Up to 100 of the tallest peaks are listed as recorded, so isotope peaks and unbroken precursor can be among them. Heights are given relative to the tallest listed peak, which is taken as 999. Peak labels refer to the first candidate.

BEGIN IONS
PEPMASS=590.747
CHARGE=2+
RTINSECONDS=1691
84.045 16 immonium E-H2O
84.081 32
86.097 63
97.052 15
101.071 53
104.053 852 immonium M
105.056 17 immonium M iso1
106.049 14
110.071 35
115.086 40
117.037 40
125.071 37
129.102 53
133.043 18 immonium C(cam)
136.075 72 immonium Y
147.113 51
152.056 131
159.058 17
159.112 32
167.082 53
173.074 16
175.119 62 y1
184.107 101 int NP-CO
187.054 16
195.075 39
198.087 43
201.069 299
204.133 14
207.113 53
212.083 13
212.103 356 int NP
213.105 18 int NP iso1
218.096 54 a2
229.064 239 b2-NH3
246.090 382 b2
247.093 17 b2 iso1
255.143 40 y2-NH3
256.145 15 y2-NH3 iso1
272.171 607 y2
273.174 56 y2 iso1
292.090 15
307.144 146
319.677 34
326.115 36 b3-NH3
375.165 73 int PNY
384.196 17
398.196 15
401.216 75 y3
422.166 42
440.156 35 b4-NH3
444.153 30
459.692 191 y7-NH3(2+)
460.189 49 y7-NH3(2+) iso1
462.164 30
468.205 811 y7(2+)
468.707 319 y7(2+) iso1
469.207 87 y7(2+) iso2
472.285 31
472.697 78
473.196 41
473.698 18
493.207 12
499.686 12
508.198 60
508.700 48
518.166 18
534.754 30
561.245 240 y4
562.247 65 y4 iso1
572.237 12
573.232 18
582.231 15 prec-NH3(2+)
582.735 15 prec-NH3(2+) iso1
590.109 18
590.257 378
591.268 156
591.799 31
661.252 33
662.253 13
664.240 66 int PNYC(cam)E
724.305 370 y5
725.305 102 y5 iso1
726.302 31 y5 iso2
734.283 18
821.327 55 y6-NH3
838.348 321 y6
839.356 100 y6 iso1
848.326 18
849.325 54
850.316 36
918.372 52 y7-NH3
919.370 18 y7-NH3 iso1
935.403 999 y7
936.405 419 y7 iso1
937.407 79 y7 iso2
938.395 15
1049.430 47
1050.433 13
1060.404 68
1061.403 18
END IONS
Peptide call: MNPNYC(cam)EPR
P(correct): 99%
Modified residues: carbamidomethylation on C6
Chemical formula: C48H73N15O16S2
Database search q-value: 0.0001
From protein: Small ribosomal subunit protein uS2 (GL50803_7766, A8BE86)
Residues: 117-125
Observed mass: 1179.479 Da
Order not fixed by the main ion series: M1-N2

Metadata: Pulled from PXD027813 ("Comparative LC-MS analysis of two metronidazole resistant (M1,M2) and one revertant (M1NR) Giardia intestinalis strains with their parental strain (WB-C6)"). The sample was sourced from Giardia lamblia ATCC 50803. Conditions of this sample: material: trophozoite cells; medium: TYI-S-33; strain: WB-C6; genotype: parental, metronidazole sensitive. Digestion protease: trypsin. Acquisition details: instrument Q Exactive Plus, fragmentation HCD.